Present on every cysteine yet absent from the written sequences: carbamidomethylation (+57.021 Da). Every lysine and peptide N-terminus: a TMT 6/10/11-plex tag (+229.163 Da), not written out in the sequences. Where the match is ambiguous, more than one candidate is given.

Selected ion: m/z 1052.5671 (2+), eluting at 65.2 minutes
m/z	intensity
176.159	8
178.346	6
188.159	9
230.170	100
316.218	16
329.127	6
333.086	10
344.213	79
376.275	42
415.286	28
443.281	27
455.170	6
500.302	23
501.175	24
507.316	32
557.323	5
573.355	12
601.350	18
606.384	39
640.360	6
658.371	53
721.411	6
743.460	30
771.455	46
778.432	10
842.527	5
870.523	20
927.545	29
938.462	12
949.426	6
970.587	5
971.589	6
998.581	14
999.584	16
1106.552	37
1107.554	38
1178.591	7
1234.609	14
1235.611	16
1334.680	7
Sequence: NVGTGLVGAPACGDVMK, probability 0.99
Modified residues: only the fixed ones; Theoretical neutral mass: 2103.1222 Da; Share of listed intensity explained: 94%; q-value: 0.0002; Observed mass: 2103.120 Da
Explained peaks:
ion	m/z
whole tag	230.170
b1	344.213
b5	658.371
b6	771.455
y1	376.275
y3	606.384
y8 iso1	1107.554
y8	1106.552
y2	507.316
a6	743.460
b8	927.545
a2	415.286
b2	443.281
int PACGD	501.175
b3	500.302
b7	870.523
b4	601.350
y10 iso1	1235.611
a1	316.218
b9 iso1	999.584
b9	998.581
y10	1234.609
a4	573.355
y6	938.462
int CGD	333.086
y5	778.432
int PAC	329.127
a9 iso1	971.589
b5-18	640.360
y4	721.411
a7	842.527
a9	970.587

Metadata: Species listed for the study: Homo sapiens and Mus musculus. Sample details: material: patient-derived xenograft tumor; clinical group: ER-positive breast cancer; fraction: 04. Digested with trypsin. Acquired on LTQ Orbitrap with HCD.